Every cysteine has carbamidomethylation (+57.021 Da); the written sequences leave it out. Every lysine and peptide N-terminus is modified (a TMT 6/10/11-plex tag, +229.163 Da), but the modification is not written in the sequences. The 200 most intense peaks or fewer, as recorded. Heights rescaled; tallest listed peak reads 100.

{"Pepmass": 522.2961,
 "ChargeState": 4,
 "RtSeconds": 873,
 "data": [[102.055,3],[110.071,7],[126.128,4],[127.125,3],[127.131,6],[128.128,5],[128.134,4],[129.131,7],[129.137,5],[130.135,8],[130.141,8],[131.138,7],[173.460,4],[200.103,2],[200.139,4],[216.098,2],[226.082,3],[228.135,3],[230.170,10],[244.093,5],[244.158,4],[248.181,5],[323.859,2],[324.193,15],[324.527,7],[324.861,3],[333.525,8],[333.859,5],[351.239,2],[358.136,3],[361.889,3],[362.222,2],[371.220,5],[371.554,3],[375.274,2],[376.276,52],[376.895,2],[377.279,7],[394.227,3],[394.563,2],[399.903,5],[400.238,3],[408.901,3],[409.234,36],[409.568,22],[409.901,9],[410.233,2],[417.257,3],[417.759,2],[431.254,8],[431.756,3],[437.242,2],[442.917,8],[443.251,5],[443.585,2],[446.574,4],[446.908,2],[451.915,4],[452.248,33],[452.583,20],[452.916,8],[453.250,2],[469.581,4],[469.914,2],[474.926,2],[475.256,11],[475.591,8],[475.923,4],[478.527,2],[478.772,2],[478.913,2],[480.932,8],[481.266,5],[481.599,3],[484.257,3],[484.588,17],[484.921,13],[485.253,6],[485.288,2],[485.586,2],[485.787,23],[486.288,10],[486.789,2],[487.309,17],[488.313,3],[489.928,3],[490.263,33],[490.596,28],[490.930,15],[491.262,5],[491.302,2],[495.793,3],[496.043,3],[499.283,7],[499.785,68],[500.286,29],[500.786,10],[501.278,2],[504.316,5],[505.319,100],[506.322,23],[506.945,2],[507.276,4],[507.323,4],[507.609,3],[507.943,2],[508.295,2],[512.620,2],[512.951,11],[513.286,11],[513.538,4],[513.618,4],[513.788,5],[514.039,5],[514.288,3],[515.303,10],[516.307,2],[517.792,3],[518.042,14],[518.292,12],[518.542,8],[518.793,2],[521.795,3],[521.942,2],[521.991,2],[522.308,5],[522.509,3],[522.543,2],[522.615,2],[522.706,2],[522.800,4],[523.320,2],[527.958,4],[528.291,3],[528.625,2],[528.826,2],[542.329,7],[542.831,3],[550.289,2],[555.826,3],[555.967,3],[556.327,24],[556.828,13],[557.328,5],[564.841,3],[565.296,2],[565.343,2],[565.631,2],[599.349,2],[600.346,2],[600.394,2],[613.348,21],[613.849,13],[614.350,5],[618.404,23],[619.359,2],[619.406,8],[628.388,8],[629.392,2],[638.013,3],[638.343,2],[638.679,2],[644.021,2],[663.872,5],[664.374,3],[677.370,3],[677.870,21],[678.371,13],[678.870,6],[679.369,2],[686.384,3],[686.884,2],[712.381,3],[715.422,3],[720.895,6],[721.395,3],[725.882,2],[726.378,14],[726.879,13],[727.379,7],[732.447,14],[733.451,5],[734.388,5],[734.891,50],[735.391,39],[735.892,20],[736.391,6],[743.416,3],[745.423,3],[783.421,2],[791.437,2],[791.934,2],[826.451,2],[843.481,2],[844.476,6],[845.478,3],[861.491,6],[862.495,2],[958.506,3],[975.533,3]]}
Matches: {"KNCHLNENIEK": "high, 99%"}
Calculated mass: 2085.1609 Da; Mass error: -2.7 ppm; Cleavages seen: 9 of 10; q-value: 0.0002; Protein's organism: Homo sapiens; Observed mass: 2085.155 Da; Order not shown by the fragments: K1-N2
Fragment matches: [(376.28, "y1"), (505.32, "y2"), (618.40, "y3"), (732.45, "y4"), (975.53, "y6"), (351.24, "b2^2"), (431.25, "b3^2"), (499.79, "b4^2"), (333.53, "b4^3"), (556.33, "b5^2"), (371.22, "b5^3"), (613.35, "b6^2"), (409.23, "b6^3"), (677.87, "b7^2"), (452.25, "b7^3"), (734.89, "b8^2"), (490.26, "b8^3"), (791.44, "b9^2"), (527.96, "b9^3"), (487.31, "y2-18"), (244.16, "y2-18^2"), (600.39, "y3-18"), (715.42, "y4-17"), (958.51, "y6-17"), (844.48, "b3-17"), (725.88, "b8-18^2"), (726.38, "b8-17^2"), (517.79, "precursor-18^4"), (518.04, "precursor-17^4"), (200.14, "int. LN-28"), (216.10, "int. NE-28"), (226.08, "int. NE-18"), (228.14, "int. LN"), (244.09, "int. NE"), (358.14, "int. NEN"), (102.06, "immonium E"), (110.07, "immonium H"), (230.17, "cleaved tag"), (126.13, "reporter ion"), (127.13, "reporter ion"), (127.13, "reporter ion"), (128.13, "reporter ion"), (128.13, "reporter ion"), (129.13, "reporter ion"), (129.14, "reporter ion"), (130.14, "reporter ion"), (130.14, "reporter ion"), (131.14, "reporter ion"), (333.86, "b4^3+i"), (371.55, "b5^3+i"), (377.28, "y1+i"), (409.57, "b6^3+i"), (409.90, "b6^3+2i"), (410.23, "b6^3+3i"), (431.76, "b3^2+i"), (452.58, "b7^3+i"), (452.92, "b7^3+2i"), (453.25, "b7^3+3i"), (488.31, "y2-18+i"), (490.60, "b8^3+i"), (490.93, "b8^3+2i"), (491.26, "b8^3+3i"), (500.29, "b4^2+i"), (500.79, "b4^2+2i"), (506.32, "y2+i"), (507.32, "y2+2i"), (518.29, "precursor-17^4+i"), (518.54, "precursor-17^4+2i"), (518.79, "precursor-17^4+3i"), (528.29, "b9^3+i"), (528.63, "b9^3+2i"), (556.83, "b5^2+i"), (557.33, "b5^2+2i"), (613.85, "b6^2+i"), (614.35, "b6^2+2i"), (619.41, "y3+i"), (678.37, "b7^2+i"), (678.87, "b7^2+2i"), (679.37, "b7^2+3i"), (726.88, "b8-17^2+i"), (727.38, "b8-17^2+2i"), (733.45, "y4+i"), (735.39, "b8^2+i"), (735.89, "b8^2+2i"), (736.39, "b8^2+3i"), (791.93, "b9^2+i"), (845.48, "b3-17+i")]

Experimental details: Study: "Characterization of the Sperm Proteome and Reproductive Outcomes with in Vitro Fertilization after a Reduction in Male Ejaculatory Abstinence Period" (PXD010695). Sample species: Homo sapiens. Recorded for this sample: material: sperm from semen; clinical group: normal. The proteins had been digested by trypsin. Instrument = Orbitrap Fusion; fragmentation = HCD.